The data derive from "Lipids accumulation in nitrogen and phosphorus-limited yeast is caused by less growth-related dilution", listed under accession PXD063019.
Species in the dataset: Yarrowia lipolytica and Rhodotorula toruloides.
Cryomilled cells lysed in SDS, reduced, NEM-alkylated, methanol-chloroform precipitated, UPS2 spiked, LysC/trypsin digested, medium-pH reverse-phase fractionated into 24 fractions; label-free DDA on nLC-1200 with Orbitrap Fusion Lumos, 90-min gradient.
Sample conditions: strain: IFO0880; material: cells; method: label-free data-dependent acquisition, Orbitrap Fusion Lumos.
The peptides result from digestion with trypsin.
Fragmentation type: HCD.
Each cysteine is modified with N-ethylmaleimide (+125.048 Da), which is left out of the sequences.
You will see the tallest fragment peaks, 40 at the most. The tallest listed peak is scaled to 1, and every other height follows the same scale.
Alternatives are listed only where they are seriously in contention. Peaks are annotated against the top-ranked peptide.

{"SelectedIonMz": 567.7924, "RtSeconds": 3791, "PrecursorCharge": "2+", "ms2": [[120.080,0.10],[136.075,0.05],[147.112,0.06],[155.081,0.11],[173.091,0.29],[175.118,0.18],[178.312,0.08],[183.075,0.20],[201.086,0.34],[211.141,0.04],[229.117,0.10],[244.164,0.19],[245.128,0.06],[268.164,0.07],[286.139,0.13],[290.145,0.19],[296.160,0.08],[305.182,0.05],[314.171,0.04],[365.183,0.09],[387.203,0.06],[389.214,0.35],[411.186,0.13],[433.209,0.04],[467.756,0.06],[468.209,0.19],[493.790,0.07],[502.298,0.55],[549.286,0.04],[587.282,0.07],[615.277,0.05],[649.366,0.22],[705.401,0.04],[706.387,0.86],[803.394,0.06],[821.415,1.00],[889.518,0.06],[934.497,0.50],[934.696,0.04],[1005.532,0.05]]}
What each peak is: [(175.12, "y1 +R"), (290.15, "y2 +D"), (389.21, "y3 +V"), (502.30, "y4 +L"), (649.37, "y5 +F"), (706.39, "y6 +G"), (821.42, "y7 +D"), (934.50, "y8 +L"), (467.76, "y8^2"), (1005.53, "y9 +A"), (201.09, "b2 +EA"), (314.17, "b3 +L"), (183.08, "b2-H2O"), (296.16, "b3-H2O"), (411.19, "b4-H2O"), (468.21, "b5-H2O"), (615.28, "b6-H2O"), (173.09, "a2"), (229.12, "internal-LD"), (286.14, "internal-LDG"), (433.21, "internal-LDGF"), (120.08, "immonium F")]
Call: EALDGFLVDR - 99%
Chemical formula: C50H79N13O17 | Bond coverage: 9 of 9 | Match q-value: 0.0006